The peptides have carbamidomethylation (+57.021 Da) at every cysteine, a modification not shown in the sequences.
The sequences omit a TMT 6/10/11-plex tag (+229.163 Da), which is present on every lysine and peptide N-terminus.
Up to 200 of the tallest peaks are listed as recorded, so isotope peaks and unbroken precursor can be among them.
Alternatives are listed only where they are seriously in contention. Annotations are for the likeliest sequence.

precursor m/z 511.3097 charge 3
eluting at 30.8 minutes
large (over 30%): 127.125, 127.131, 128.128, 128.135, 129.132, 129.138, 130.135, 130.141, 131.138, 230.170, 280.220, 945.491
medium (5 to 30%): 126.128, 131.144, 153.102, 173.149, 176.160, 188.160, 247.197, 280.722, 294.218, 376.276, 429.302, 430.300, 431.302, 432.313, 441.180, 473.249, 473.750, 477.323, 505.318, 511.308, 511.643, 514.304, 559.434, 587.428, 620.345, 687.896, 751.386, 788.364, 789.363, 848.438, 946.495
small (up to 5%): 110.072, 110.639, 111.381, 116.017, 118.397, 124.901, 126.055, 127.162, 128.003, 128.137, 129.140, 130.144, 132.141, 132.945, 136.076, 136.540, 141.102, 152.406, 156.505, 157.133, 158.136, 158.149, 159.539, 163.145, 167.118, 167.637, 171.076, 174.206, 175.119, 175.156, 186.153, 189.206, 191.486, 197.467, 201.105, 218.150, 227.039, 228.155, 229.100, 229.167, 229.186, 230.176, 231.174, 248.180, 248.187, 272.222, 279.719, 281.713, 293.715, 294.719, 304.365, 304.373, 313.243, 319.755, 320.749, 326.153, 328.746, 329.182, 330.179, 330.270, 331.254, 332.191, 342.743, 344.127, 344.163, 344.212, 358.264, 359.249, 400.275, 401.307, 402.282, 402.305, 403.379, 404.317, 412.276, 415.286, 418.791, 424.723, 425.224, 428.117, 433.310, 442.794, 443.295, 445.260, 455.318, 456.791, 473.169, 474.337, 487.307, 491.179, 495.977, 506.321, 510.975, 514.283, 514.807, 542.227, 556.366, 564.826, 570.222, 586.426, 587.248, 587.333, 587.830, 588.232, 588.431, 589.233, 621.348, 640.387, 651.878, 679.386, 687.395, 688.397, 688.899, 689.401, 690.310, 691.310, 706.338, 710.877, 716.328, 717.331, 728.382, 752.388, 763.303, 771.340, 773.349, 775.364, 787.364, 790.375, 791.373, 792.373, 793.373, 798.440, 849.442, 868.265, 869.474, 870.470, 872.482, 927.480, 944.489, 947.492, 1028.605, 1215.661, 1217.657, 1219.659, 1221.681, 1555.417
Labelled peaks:
ion	m/z
tag reporter	126.13
tag reporter	127.13
tag reporter	127.13
tag reporter	128.13
tag reporter	128.14
tag reporter	128.14
tag reporter	129.13
tag reporter	129.14
tag reporter	129.14
tag reporter	130.14
tag reporter	130.14
tag reporter	130.14
tag reporter	131.14
tag reporter	131.14
tag reporter M+1	132.14
intact tag	230.17
intact tag M+1	231.17
b1 2+	294.22
b1 2+ M+1	294.72
int(PPM)	326.15
b2 2+	342.74
int(PMD)	344.13
y1-H2O	358.26
y1-NH3	359.25
y1	376.28
y5 2+	424.72
y5 2+ M+1	425.22
int(PPMD)	441.18
b4 2+	456.79
int(PMDE)	473.17
y6 2+	473.25
y6 2+ M+1	473.75
y2-H2O	487.31
y2	505.32
y2 M+1	506.32
prec 3+	511.31
prec 3+ M+1	511.64
b5 2+	514.30
b5 2+ M+1	514.81
a1	559.43
int(PPMDE)	570.22
b1	587.43
b1 M+1	588.43
y3	620.35
y3 M+1	621.35
y4	751.39
y4 M+1	752.39
y5	848.44
y5 M+1	849.44
y6-H2O	927.48
y6	945.49
y6 M+1	946.50
y6 M+2	947.49
Ranking:
1. KPPMDEK [secure]
Modifications: only the fixed ones | Chemical formula: C60[13C]12H121N12[15N]3O18S | Monoisotopic mass: 1530.9048 Da | Precursor mass error: +1.6 ppm | Bond coverage: 6 of 6 | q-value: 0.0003 | Neutral mass: 1530.907 Da | Residues the ladder does not order: none

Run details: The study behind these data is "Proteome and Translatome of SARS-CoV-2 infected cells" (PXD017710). The material is from Homo sapiens. Sample details: run type: fraction series; material: cells; fraction: 5. enzyme=trypsin. Which instrument and fragmentation? Q Exactive HF and HCD.